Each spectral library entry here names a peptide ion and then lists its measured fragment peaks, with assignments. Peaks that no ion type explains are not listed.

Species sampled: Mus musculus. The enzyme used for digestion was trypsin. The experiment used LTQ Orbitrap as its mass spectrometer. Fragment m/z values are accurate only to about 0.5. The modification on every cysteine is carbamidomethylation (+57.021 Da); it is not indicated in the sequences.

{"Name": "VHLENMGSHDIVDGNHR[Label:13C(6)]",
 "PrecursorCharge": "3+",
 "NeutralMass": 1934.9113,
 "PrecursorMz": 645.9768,
 "data": [[850.37,100,"y15++"],[613.29,41,"y16+++"],[489.44,24,"y4"],[561.03,22,"b10++"],[724.65,19,"b13++"],[793.91,19,"y14++"],[703.44,16,"y6"],[617.54,15,"b11++"],[841.46,15,"y15-H2O++"],[237.23,14,"b2"],[729.62,11,"y13++"],[816.52,9,"y7"],[784.92,8,"y14-H2O++"],[604.43,8,"y5"],[350.29,8,"b3"],[606.79,7,"y11++"],[931.60,5,"y8"],[667.13,4,"b12++"],[605.27,3,"y5 isotope"],[817.58,3,"y7 isotope"],[704.49,3,"y6 isotope"],[878.45,2,"b16++"]]}
How sure: 0.99

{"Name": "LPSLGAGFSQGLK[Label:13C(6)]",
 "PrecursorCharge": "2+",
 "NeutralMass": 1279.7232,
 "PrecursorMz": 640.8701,
 "data": [[870.36,100,"y9"],[584.24,94,"y12++"],[742.32,47,"y7"],[631.98,46,"p-H2O++"],[1070.39,42,"y11"],[813.40,30,"y8"],[983.54,20,"y10"],[538.37,14,"y5"],[526.97,14,"y11-H2O++"],[280.10,11,"b3-H2O"],[383.35,9,"a4"],[298.13,9,"b3"],[440.20,8,"a5"],[871.23,8,"y9 isotope"],[1167.57,5,"y12"],[1128.70,5,"b12"],[958.37,4,"b10"]]}
How sure: 0.99

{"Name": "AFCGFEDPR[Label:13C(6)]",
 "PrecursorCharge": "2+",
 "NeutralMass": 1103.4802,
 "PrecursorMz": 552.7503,
 "data": [[827.33,100,"b7"],[278.28,96,"y2"],[726.34,40,"y6"],[443.73,39,"y7++"],[886.44,26,"y7"],[379.26,17,"b3"],[583.23,13,"b5"],[522.28,12,"y4"],[809.37,9,"b7-H2O"],[669.27,9,"y5"],[712.30,8,"b6"],[393.24,6,"y3"],[543.95,5,"p-H2O++"],[517.39,4,"y8++"],[436.19,3,"b4"],[260.16,3,"y2-H2O"],[828.20,3,"b7 isotope"],[181.16,3,"y1"],[219.08,3,"b2"],[191.16,2,"a2"]]}
How sure: 0.99